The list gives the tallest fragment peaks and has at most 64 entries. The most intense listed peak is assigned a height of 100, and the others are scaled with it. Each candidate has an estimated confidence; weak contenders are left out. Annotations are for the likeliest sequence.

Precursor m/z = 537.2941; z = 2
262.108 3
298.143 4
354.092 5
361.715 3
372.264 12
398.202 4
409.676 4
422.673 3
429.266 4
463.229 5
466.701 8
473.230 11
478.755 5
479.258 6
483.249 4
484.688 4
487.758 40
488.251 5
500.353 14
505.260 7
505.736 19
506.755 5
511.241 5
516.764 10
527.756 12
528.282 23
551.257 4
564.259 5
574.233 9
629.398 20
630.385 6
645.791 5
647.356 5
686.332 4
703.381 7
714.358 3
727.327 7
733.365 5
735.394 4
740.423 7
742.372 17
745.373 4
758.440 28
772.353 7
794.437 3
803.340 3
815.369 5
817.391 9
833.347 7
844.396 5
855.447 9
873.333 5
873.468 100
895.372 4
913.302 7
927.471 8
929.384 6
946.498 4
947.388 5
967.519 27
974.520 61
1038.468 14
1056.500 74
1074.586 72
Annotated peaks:
ion	m/z
y3	372.264
y4	500.353
y5	629.398
y6	758.440
y7	873.468
y8	974.520
y8^2	487.758
b5	574.233
b8	927.471
y6-H2O	740.423
y7-H2O	855.447
y8-H2O^2	478.755
b3-H2O	298.143
parent-H2O^2	528.282
Plausible peptides:
1. VTDEEKPKK	near certain, 99%
Modified residues: none | Calculated monoisotopic mass: 1072.5764 Da | Error: -2.6 ppm | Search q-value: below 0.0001 | From protein: E3 ubiquitin-protein ligase UBR4 (Ubr4, A2AN08) | Species: Mus musculus

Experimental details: Taxon: Mus musculus. Recorded for this sample: extract: BONCAT-labelled protein enrichment (DBCO beads). Proteolysis was carried out with trypsin. Instrument used: timsTOF Pro.